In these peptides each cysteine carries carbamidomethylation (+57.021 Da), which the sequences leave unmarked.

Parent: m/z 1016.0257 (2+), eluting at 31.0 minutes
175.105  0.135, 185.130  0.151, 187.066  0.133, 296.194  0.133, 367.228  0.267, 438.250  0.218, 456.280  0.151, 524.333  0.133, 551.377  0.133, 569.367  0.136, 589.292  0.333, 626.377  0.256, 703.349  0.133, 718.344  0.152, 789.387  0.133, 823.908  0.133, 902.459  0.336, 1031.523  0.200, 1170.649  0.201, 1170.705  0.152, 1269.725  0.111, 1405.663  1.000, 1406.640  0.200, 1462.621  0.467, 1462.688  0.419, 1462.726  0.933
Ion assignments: 589.292 [y5]; 718.344 [y6]; 789.387 [y7]; 902.459 [y8]; 1031.523 [y9]; 1405.663 [y12]; 703.349 [y12(2+)]; 1462.688 [y13]; 823.908 [y15(2+)]; 185.130 [b2]; 569.367 [b6]; 626.377 [b7]; 367.228 [b4-H2O]
Proposed peptide: ALLSLAGPNYELAEGEEVR
Reliability: near certain, 99%
PTMs: none
Chemical formula: C89H143N23O31
Calculated mass: 2030.0320 Da
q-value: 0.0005
Observed mass: 2030.037 Da
Order taken from the database: A1-L2, L3-S4, L5-A6, P8-Y10, G15-R19

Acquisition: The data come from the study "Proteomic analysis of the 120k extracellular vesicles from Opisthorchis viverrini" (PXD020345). Species sampled: Opisthorchis viverrini. Vesicles from adult fluke culture medium purified by ultracentrifugation and an iodixanol gradient; trypsin shaving, sonication cargo release, Triton/SDS membrane solubilisation; in-gel digestion (5 slices); Eksigent nanoLC C18, TripleTOF 6600, positive mode, information-dependent acquisition. Sample conditions: material: 120k extracellular vesicles from adult worm excretory/secretory products; medium: RPMI 1640 with 1% glucose; extract: intravesicular cargo proteins (sonication release); fraction: gel slice 3. Peptides were produced with trypsin as the protease. The instrument was TripleTOF 6600.